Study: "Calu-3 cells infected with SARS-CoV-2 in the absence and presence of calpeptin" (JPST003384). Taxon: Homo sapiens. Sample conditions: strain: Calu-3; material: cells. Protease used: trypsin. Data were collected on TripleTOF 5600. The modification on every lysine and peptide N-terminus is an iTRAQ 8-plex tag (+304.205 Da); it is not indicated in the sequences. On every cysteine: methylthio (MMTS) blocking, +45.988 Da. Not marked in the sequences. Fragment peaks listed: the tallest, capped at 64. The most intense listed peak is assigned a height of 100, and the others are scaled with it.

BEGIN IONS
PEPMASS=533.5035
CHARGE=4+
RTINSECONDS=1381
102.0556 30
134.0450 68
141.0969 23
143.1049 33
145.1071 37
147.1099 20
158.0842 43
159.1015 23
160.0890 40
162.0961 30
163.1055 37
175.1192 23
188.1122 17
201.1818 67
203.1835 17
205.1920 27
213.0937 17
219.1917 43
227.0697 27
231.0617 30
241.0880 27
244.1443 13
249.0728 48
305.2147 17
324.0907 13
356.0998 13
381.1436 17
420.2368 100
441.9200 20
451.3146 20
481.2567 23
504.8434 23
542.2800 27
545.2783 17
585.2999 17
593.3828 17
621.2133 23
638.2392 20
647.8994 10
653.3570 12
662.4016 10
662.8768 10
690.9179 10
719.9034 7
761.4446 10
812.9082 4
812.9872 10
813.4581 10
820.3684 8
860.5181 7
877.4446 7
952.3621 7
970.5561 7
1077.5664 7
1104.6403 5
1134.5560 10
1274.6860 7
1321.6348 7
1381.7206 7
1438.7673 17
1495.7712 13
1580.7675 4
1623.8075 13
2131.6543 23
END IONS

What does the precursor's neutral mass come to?
2129.985 Da, obtained as 4 × (m/z − 1.00728).

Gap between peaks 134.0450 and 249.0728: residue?
The two peaks differ by 115.0278; this matches aspartate (D), residue mass 115.0269.

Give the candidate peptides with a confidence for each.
{"KRDAEDDGEEEDD": "99%"}

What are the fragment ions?
m/z 134.05: y1+ +D
m/z 249.07: y2+ +D
m/z 441.92: b6+++
m/z 1438.77: b7+ +D
m/z 719.90: b7++
m/z 1495.77: b8+ +G
m/z 812.91: b9++ +E
m/z 542.28: b9+++
m/z 877.44: b10++ +E
m/z 585.30: b10+++
m/z 231.06: y2-H2O+
m/z 102.06: E immonium
m/z 305.21: intact tag

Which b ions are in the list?
b6, b7, b8, b9 and b10.

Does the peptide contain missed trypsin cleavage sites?
Missed cleavage count: 2; located after K1 and R2.